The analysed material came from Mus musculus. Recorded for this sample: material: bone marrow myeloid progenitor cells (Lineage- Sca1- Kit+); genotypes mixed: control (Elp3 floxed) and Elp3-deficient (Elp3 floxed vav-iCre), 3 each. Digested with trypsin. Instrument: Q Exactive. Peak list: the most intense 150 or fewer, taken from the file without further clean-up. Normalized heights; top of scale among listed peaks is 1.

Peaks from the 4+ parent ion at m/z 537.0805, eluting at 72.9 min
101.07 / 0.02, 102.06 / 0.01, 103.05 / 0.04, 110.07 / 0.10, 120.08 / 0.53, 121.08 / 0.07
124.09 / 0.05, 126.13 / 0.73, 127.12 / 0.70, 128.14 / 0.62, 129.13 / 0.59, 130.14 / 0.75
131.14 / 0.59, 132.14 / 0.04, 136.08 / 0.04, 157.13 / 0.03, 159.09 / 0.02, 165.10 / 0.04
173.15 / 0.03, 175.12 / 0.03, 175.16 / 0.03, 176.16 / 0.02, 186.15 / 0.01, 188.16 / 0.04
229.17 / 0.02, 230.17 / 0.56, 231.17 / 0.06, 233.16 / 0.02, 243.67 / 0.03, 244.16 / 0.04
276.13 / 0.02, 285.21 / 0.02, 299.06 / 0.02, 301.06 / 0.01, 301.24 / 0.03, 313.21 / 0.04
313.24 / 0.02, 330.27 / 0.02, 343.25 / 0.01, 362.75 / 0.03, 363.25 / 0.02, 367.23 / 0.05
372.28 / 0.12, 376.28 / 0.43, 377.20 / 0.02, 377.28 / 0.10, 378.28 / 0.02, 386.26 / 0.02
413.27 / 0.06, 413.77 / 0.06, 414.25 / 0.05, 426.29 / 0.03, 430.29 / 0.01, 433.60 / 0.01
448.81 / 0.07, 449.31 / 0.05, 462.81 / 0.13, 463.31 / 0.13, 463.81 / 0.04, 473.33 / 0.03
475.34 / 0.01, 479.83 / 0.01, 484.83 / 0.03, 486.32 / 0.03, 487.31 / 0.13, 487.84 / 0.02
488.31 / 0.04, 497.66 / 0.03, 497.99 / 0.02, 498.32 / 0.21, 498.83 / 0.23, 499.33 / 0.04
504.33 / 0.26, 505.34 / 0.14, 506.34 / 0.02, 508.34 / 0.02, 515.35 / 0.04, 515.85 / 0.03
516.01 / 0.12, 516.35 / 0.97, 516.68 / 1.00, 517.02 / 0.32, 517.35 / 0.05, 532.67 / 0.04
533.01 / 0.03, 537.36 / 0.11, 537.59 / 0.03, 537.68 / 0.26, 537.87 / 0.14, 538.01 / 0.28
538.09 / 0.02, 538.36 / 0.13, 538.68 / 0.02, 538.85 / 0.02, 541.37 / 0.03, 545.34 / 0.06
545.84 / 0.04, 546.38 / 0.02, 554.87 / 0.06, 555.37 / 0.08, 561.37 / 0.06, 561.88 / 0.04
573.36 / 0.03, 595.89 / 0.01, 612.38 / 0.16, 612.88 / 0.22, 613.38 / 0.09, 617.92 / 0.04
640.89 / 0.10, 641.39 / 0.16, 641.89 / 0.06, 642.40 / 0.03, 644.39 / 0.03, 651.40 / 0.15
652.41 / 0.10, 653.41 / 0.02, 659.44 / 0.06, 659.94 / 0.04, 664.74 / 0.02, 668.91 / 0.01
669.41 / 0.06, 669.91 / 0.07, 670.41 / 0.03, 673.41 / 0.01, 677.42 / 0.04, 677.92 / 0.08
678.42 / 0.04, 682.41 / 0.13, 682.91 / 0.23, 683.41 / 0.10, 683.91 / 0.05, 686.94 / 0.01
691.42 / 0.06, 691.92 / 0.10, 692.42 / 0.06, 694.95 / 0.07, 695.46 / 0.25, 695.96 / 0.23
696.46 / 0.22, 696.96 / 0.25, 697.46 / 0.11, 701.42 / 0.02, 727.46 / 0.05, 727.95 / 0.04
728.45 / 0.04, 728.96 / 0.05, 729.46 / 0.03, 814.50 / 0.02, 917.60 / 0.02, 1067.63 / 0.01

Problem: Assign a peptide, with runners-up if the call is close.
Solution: [TMT6plex]-HK[TMT6plex]TVALDGTLFQK[TMT6plex]
Assignment confidence: 99%
Could also be: none in contention

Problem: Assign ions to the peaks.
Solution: imm Q = 101.07 | imm H = 110.07 | imm F = 120.08 | imm F M+1 = 121.08 | tag reporter = 126.13 | tag reporter = 127.12 | tag reporter = 128.14 | tag reporter = 129.13 | tag reporter = 130.14 | tag reporter = 131.14 | tag reporter M+1 = 132.14 | tag ion = 230.17 | tag ion M+1 = 231.17 | y2-17^2 = 244.16 | b2^2 = 362.75 | b2^2 M+1 = 363.25 | b1 = 367.23 | y1 = 376.28 | y1 M+1 = 377.28 | y1 M+2 = 378.28 | b3^2 = 413.27 | b3^2 M+1 = 413.77 | b4^2 = 462.81 | b4^2 M+1 = 463.31 | b4^2 M+2 = 463.81 | y2-18 = 486.32 | y2-17 = 487.31 | y2-17 M+1 = 488.31 | b5^2 = 498.32 | b5^2 M+1 = 498.83 | b5^2 M+2 = 499.33 | y2 = 504.33 | y2 M+1 = 505.34 | y2 M+2 = 506.34 | b6^2 = 554.87 | b7^2 = 612.38 | b7^2 M+1 = 612.88 | b7^2 M+2 = 613.38 | b8^2 = 640.89 | y3 = 651.40 | y3 M+1 = 652.41 | y3 M+2 = 653.41 | b9-18^2 = 682.41 | b9^2 = 691.42

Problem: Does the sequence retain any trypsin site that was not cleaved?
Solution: n = 1; after K2.

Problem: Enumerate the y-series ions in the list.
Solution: y1, y2 and y3.